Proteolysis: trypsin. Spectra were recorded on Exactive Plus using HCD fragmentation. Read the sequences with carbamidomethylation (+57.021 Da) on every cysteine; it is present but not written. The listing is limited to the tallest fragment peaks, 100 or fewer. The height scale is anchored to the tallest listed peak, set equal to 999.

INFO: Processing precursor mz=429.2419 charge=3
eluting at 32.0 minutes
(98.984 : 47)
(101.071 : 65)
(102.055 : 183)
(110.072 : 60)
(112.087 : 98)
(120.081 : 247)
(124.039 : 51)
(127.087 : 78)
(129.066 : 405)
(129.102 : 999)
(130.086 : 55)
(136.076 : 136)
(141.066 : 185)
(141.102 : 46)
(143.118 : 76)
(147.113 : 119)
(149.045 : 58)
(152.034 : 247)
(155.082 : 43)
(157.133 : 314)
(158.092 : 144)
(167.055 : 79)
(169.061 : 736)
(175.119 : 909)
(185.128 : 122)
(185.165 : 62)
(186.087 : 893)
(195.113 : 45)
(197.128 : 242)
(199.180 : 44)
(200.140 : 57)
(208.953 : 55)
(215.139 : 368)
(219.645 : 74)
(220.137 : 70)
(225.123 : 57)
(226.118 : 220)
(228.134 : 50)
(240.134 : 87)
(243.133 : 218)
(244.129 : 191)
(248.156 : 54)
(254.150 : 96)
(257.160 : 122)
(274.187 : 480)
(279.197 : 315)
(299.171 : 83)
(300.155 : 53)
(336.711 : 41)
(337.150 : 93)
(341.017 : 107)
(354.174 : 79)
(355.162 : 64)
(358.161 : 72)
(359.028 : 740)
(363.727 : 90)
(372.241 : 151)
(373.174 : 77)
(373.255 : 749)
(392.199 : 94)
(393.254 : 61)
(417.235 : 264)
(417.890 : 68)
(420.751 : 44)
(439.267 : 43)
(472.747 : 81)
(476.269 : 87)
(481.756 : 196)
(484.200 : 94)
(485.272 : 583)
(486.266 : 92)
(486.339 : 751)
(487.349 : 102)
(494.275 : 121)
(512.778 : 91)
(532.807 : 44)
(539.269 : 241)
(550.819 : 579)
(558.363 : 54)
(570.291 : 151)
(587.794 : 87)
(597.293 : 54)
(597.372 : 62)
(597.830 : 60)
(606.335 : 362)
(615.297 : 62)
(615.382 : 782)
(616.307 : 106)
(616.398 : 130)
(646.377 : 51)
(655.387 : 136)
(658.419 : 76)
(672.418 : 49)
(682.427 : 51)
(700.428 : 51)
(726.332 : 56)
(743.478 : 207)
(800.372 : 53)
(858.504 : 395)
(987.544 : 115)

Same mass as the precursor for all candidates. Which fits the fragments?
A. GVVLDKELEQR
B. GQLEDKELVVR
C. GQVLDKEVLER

Option B. For the b and y ions, the match counts are 1 for A, 14 for B and 3 for C.

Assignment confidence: confident, 99%
Labelled peaks: 101.071 is immonium Q, 102.055 is immonium E, 112.087 is immonium R-NH3, 158.092 is a2, 169.061 is b2-NH3, 175.119 is y1, 186.087 is b2, 215.139 is internal-LE-CO, 225.123 is internal-LE-H2O, 243.133 is internal-LE, 244.129 is internal-DK, 257.160 is y2-NH3, 274.187 is y2, 299.171 is b3, 355.162 is internal-EDK-H2O, 358.161 is internal-LED, 363.727 is y6-NH3^2, 372.241 is y6^2, 373.174 is internal-EDK, 373.255 is y3, 420.751 is y7-H2O^2, 485.272 is y8-H2O^2, 486.339 is y4, 494.275 is y8^2, 550.819 is y9^2, 597.372 is y5-H2O, 606.335 is y10-NH3^2, 615.382 is y5, 743.478 is y6, 800.372 is b7, 858.504 is y7, 987.544 is y8